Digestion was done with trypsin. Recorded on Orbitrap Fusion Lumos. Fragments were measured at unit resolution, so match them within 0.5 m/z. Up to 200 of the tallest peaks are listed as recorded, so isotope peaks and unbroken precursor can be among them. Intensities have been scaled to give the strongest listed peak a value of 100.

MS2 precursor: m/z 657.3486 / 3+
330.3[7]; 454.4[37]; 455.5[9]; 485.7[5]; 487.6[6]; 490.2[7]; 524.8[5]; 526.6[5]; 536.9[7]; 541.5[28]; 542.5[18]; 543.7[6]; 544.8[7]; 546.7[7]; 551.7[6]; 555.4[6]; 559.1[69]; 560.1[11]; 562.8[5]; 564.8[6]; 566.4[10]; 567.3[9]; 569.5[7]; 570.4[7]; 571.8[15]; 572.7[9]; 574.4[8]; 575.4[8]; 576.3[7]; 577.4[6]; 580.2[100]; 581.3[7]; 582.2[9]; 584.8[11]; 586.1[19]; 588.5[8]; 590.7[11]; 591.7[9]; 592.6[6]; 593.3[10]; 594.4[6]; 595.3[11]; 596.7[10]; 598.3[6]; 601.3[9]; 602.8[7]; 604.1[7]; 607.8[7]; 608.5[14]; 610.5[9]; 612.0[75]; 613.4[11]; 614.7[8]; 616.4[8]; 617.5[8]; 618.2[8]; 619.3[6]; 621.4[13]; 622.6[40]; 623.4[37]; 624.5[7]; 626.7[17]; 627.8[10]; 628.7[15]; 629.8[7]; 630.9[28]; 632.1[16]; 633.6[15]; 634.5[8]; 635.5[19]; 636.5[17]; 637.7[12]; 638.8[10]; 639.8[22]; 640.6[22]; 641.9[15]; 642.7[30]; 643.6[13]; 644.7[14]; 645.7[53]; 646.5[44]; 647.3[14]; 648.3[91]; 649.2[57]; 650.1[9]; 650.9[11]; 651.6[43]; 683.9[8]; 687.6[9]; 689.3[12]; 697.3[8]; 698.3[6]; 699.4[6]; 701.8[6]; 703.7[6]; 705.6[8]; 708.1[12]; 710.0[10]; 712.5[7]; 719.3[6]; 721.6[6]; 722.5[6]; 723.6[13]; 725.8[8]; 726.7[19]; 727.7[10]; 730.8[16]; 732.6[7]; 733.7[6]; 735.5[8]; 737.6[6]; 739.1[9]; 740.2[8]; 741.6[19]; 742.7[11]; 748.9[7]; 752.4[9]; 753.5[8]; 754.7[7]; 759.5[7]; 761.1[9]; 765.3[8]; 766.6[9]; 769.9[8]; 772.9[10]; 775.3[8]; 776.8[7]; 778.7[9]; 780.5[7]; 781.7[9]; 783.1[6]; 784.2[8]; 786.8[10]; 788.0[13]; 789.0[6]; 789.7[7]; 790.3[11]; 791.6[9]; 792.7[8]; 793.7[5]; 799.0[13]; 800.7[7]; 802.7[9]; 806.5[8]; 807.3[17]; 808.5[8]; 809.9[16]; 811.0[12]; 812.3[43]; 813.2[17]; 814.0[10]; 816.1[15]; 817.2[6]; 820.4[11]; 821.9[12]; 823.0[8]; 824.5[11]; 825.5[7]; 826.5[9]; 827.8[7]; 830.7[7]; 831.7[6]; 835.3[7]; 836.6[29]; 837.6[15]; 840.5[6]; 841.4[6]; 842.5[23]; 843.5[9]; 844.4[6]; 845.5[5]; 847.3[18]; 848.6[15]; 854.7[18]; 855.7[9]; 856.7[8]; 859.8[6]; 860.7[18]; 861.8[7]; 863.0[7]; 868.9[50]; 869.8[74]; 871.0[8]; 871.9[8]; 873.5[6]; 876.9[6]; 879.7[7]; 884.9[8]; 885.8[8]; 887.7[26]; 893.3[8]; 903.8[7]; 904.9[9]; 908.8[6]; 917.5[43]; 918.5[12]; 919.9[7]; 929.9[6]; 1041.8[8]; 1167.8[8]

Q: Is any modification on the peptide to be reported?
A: No modification to report.

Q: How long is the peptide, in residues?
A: Residue count: 17.

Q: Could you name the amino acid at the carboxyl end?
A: R, that is, arginine.

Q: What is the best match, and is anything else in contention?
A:
1) HPLYEVDFGWGKPVAVR (prob. 90%)

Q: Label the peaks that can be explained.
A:
y16³⁺: 612.0
y10²⁺: 559.1
y15²⁺: 868.9
y14²⁺: 812.3
y5: 541.5
y7: 726.7
y13²⁺: 730.8
y7 M+1: 727.7

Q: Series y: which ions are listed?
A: y5, y7, y10, y13, y14, y15 and y16.

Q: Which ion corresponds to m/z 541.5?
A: You are looking at y5 at m/z 541.5, which corresponds to the last 5 residues (PVAVR), charge 1+.

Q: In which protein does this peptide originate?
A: BAHD acyltransferase, clade I (BAHDa6a-1, D8RDN9), residues 383 to 399; number of other genes with the same peptide: 1.